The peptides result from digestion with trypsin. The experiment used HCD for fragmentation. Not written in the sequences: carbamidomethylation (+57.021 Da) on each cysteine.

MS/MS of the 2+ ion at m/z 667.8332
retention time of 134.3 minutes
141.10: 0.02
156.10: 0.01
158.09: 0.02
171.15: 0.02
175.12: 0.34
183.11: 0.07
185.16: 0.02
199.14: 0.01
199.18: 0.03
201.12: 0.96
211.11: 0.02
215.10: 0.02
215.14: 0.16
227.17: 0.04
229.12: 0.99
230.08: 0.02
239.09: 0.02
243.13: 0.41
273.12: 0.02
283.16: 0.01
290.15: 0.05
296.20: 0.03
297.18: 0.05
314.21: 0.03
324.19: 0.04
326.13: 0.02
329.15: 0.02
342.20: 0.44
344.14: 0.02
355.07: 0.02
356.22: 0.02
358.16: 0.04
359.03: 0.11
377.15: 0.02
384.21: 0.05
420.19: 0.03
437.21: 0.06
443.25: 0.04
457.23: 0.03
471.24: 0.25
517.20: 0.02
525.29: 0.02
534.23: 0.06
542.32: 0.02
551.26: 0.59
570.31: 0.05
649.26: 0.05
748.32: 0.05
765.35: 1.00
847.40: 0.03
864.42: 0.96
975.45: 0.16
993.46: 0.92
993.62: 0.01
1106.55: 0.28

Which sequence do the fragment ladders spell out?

In neutral form, the 2+ precursor at m/z 667.8332 has a mass of 1333.652 Da.

y ions, from the C-terminus, starting at water plus a proton (19.018):
y1 175.12: +156.10 = R
y2 290.15: +115.03 = D
y3 437.21: +147.06 = F
y4 551.26: +114.05 = N
y6 765.35: +214.09 = a gap that could be D + V
y7 864.42: +99.07 = V
y8 993.46: +129.04 = E
y9 1106.55: +113.09 = L/I
From the last y ion to the whole peptide (MH+): 228.11 = a gap that could be D + L/I, or E + V, or M + P

From a start of one proton (1.007), the b ions read from the N-terminal end:
b2 229.12: +228.11 = a gap that could be D + L/I, or E + V, or M + P
b3 342.20: +113.08 = L/I
b4 471.24: +129.04 = E
b5 570.31: +99.07 = V

Putting the steps together: [gap 228.11]LEV[gap 214.09]NFDR. This is not a full sequence. Leu and Ile weigh the same, so both are written L.

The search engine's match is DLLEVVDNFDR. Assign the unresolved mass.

228.11 Da is DL, whose residues add up to 228.111.
214.09 Da is VD, whose residues add up to 214.095.
Total: 1333.651 Da calculated, 1333.652 Da from the precursor.

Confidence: 0.99
Assigned peaks: {"175.12": "y1", "290.15": "y2", "437.21": "y3", "551.26": "y4", "765.35": "y6", "864.42": "y7", "993.46": "y8", "1106.55": "y9", "229.12": "b2", "342.20": "b3", "471.24": "b4", "570.31": "b5", "158.09": "y1-NH3", "273.12": "y2-NH3", "420.19": "y3-NH3", "534.23": "y4-NH3", "649.26": "y5-NH3", "748.32": "y6-NH3", "847.40": "y7-NH3", "975.45": "y8-H2O", "211.11": "b2-H2O", "324.19": "b3-H2O", "201.12": "a2", "314.21": "a3", "542.32": "a5", "171.15": "int VV-CO", "199.14": "int VV", "199.18": "int LL-CO", "215.10": "int VD", "215.14": "int LE-CO", "227.17": "int LL", "230.08": "int DN", "243.13": "int LE", "329.15": "int VDN", "356.22": "int LLE", "377.15": "int DNF"}